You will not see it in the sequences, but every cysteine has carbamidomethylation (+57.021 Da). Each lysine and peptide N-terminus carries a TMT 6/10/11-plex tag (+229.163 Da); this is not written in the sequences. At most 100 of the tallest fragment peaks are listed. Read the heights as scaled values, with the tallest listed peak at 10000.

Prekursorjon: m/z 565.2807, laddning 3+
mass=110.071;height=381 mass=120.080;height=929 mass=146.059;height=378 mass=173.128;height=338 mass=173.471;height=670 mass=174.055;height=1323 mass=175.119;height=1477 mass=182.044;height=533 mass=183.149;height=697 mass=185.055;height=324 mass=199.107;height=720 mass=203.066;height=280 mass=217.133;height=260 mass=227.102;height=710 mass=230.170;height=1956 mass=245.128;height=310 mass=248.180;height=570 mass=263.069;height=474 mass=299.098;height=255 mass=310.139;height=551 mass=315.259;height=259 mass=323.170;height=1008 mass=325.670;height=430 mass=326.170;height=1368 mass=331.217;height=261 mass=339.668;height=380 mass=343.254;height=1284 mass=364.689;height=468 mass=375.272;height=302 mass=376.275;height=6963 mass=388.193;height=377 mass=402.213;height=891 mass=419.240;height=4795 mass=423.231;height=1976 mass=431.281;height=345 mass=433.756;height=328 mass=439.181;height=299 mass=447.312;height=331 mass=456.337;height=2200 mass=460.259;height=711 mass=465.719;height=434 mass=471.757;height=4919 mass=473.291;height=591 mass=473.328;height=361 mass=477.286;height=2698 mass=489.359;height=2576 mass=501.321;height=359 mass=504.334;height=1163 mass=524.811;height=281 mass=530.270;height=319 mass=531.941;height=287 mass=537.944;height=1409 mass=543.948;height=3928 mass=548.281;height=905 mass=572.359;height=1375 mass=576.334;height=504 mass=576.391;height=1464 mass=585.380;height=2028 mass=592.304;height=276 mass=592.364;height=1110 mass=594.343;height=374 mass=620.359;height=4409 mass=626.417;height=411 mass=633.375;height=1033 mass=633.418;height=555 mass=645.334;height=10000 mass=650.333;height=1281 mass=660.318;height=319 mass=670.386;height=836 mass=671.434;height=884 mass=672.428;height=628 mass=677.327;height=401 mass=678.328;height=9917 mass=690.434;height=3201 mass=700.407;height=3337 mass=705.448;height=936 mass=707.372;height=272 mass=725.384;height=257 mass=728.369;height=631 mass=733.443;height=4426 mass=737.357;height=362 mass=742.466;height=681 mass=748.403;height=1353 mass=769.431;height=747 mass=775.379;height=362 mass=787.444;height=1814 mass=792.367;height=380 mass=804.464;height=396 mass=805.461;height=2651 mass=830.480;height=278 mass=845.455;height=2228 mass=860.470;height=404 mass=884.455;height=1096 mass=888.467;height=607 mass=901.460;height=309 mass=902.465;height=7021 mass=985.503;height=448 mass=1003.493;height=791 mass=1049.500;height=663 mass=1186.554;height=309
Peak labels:
y1 +R: 175.119
y3 +PF: 419.240
y4 +E: 548.281
y5 +P: 645.334
y5 2+: 323.170
y6 +M[Oxidation]: 792.367
b1 +L: 343.254
b2 +L: 456.337
b3 +E: 585.380
b4 +D: 700.407
b5 +S: 787.444
b6 +D: 902.465
b7 +M[Oxidation]: 1049.500
y3-NH3: 402.213
y4-H2O: 530.270
y6-CH4SO: 728.369
b5-H2O: 769.431
b6-H2O: 884.455
b7-CH4SO: 985.503
a1: 315.259
p-CH4SO 3+: 543.948
Imm-F: 120.080
intact tag: 230.170
Peptide: LLEDSDM[Oxidation]PEPFR (confidence 99%)
Modifications: oxidation on M7 | Bond coverage: 10 of 11 | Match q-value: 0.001 | From protein: Xaa-Pro aminopeptidase (CTHT_0021370, G0S3I4) | Protein's organism: Chaetomium thermophilum | Observed mass: 1692.820 Da | Order not shown by the fragments: P10-F11

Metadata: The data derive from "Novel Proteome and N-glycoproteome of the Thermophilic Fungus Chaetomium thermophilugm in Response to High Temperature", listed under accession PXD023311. organism=Thermochaetoides thermophila. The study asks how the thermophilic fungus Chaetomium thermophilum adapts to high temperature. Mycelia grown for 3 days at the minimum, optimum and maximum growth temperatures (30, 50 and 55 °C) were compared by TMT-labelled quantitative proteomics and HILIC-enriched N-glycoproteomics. Recorded for this sample: strain: CGMCC 3.17990; material: mycelium; medium: CCM medium; time: 3 days growth; temperature: 30, 50 and 55 °C mixed in one TMT set; fraction: 2. Protein cleavage by trypsin. Setup: Q Exactive Plus, HCD.